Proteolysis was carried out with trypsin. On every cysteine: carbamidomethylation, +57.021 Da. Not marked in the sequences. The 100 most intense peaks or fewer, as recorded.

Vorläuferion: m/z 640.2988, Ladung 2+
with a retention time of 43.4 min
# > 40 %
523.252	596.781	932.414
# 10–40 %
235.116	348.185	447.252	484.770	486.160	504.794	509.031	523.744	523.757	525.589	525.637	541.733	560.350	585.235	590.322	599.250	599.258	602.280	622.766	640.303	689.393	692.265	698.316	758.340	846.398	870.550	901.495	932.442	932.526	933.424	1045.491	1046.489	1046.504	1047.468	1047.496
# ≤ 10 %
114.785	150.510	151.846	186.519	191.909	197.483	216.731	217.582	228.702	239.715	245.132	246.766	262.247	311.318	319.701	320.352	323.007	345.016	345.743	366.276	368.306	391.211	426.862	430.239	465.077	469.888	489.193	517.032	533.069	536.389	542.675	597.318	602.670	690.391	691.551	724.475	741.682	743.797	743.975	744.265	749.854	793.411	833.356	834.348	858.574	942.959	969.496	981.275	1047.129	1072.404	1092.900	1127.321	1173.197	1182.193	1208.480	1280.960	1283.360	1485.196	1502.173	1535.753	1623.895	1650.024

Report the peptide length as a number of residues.
The peptide is 10 residues long.

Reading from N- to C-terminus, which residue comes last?
Lysine, written K.

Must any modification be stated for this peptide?
Yes, phosphorylation on Y4.

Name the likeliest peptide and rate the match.
1. SFLY(+79.97)EIVSNK, 90%

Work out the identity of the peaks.
348.185 b3+ | 447.252 y4+ | 486.160 int LY(+79.97)E | 523.252 y8++ | 523.757 y8++ 13C | 560.350 y5+ | 596.781 y9++ | 599.250 int LY(+79.97)EI | 640.303 prec++ | 689.393 y6+ | 690.391 y6+ 13C | 833.356 b6+ | 932.414 b7+ | 933.424 b7+ 13C | 1045.491 y8+ | 1046.489 y8+ 13C

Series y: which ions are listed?
y4, y5, y6, y8 and y9.

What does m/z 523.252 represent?
The peak at m/z 523.252 is y8++: the last 8 residues (LYEIVSNK), charge 2+.

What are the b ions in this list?
b3, b6 and b7.

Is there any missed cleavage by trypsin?
It has none.